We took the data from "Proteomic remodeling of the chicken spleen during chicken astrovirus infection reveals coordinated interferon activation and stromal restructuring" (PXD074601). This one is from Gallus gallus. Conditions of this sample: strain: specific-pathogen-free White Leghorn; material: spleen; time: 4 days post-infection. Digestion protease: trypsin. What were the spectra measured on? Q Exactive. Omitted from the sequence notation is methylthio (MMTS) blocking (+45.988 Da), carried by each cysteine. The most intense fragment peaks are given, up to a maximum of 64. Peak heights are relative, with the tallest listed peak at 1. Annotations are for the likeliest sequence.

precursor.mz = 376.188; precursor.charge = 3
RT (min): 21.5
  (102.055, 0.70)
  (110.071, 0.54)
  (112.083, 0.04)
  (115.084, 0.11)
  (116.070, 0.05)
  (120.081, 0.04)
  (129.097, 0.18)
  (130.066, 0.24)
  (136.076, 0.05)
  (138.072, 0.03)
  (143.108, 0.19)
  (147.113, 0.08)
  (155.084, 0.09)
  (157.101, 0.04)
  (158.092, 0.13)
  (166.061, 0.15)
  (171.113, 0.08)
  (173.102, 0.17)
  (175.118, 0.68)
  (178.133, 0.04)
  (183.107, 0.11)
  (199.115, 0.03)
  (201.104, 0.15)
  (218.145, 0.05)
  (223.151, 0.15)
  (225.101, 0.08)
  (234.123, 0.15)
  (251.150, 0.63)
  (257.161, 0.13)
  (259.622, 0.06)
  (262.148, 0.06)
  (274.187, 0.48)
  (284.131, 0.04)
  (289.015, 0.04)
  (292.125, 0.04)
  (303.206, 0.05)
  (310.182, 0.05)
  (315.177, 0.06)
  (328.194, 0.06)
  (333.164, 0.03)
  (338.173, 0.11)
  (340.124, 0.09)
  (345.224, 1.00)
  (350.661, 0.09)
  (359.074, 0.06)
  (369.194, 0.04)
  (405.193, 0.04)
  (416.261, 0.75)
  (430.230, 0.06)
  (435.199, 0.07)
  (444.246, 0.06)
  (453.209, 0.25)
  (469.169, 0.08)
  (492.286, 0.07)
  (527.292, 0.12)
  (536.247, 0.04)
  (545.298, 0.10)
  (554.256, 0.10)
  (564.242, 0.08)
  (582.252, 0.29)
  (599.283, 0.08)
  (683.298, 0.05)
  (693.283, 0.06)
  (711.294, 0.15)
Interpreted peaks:
175.118 → y1
274.187 → y2
345.224 → y3
416.261 → y4
251.150 → b2
453.209 → b4
582.252 → b5
711.294 → b6
158.092 → y1-17
257.161 → y2-17
328.194 → y3-17
527.292 → y5-18
435.199 → b4-18
564.242 → b5-18
693.283 → b6-18
554.256 → a5
683.298 → a6
171.113 → int. AV
340.124 → int. HSD
469.169 → int. HSDE
102.055 → imm(E)
110.071 → imm(H)
Sequence: LHSDEEAAVR
Estimated confidence: 0.99
Elemental formula: C46H75N15O18; Explained intensity: 66%; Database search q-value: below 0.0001